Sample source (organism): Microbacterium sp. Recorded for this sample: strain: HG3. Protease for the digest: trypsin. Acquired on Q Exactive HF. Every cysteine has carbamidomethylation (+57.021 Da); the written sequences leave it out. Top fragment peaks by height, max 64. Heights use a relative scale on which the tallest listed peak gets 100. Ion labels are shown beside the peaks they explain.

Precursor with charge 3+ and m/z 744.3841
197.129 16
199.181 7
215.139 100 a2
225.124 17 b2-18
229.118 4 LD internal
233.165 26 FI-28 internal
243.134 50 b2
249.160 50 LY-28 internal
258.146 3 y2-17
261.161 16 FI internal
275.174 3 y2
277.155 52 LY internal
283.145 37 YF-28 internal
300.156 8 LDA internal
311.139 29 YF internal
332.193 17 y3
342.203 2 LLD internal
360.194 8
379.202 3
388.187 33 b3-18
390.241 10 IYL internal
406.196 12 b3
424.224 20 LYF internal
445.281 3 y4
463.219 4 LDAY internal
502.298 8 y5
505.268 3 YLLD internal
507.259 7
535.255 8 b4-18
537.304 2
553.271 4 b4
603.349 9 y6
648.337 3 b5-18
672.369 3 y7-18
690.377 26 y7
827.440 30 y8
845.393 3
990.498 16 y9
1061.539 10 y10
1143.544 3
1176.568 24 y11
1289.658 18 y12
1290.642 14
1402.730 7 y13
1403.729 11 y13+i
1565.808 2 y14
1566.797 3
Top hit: ELYFIYLLDAYHSTGIGQK
Certainty: firm
Alternatives: n/a
PTMs: none; Calculated monoisotopic mass: 2230.1310 Da; Precursor mass error: -0.2 ppm; Explained intensity: 91%; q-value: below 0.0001; Measured neutral mass: 2230.130 Da; Stretches of unproven order: E1-L2, Q18-K19